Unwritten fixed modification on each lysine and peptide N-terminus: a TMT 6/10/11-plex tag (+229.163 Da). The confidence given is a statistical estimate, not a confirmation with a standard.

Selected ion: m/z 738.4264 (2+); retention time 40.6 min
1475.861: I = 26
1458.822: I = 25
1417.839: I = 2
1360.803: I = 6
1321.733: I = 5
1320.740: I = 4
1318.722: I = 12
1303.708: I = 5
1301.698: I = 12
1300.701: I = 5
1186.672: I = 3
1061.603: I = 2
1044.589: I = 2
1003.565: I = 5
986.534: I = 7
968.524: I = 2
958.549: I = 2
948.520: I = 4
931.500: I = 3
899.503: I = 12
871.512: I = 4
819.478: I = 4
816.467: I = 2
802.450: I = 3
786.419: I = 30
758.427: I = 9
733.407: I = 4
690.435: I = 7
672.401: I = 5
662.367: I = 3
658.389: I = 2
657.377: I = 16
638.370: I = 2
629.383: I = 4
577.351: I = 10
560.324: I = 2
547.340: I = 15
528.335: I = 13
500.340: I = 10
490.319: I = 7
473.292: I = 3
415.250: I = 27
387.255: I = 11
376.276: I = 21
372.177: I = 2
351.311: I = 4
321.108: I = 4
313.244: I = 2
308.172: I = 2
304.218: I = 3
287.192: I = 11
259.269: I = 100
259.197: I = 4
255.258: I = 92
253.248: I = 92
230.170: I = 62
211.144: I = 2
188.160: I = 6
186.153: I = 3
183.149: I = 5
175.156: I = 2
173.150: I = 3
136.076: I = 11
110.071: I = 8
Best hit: GQIEELSKN
P(correct): 0.99
Theoretical neutral mass: 1474.8397 Da | Precursor error: -1.0 ppm | Bond coverage: 8 of 8 | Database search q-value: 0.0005 | Observed mass: 1474.838 Da
Ion assignments: y2 (490.319); y3 (577.351); y4 (690.435); y5 (819.478); y6 (948.520); y7 (1061.603); b1 (287.192); b2 (415.250); b3 (528.335); b4 (657.377); b5 (786.419); b6 (899.503); b7 (986.534); b8++ (672.401); y2-NH3 (473.292); y3-NH3 (560.324); y5-NH3 (802.450); y6-NH3 (931.500); b7-H2O (968.524); a1 (259.197); a2 (387.255); a3 (500.340); a4 (629.383); a5 (758.427); a6 (871.512); internal IEE (372.177); tag ion (230.170)

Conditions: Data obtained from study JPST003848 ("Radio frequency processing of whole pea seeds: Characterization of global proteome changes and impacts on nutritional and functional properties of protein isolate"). The material is from Lathyrus oleraceus subsp. oleraceus. Proteolytic enzyme: trypsin. Run on Q Exactive.